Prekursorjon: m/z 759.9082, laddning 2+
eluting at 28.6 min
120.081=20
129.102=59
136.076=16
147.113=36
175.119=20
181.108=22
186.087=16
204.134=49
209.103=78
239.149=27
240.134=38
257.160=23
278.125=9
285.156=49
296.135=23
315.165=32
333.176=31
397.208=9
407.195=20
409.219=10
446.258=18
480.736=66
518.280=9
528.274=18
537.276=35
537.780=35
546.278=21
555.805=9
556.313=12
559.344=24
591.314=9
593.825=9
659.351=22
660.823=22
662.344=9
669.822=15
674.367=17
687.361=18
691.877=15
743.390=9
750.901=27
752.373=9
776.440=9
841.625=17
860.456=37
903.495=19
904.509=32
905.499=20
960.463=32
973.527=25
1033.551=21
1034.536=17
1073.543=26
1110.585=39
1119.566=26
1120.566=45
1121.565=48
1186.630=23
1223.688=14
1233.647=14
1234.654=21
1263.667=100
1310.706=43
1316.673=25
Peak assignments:
147.113 y1+ +K
204.134 y2+ +G
333.176 y3+ +E
446.258 y4+ +L
559.344 y5+ +L
674.367 y6+ +D
860.456 y7+ +W
973.527 y8+ +L
1110.585 y9+ +H
555.805 y9++
1223.688 y10+ +I
1310.706 y11+ +S
209.103 b2+ +HA
296.135 b3+ +S
409.219 b4+ +I
546.278 b5+ +H
659.351 b6+ +L
960.463 b8+ +WD
480.736 b8++
1073.543 b9+ +L
537.276 b9++
1186.630 b10+ +L
593.825 b10++
129.102 y1-H2O+
315.165 y3-H2O+
278.125 b3-H2O+
528.274 b5-H2O+
181.108 a2+
518.280 a5+
750.901 precursor-H2O++
537.780 b9++ isotope
Suggested sequence: HASIHLWDLLEGK, probability 99%
Modified residues: none | Molecular formula: C70H107N19O19 | Precursor error: +1.8 ppm | Intensity explained: 54% | Neutral mass: 1517.802 Da

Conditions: Biological source: Homo sapiens. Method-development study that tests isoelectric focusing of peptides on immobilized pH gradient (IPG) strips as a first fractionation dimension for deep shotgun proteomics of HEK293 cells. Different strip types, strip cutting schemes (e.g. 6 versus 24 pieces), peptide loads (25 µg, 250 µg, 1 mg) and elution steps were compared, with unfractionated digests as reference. The sample: run type: fraction series; strain: HEK293; material: cells; fraction: 14. The technique used to fragment the peptides was HCD.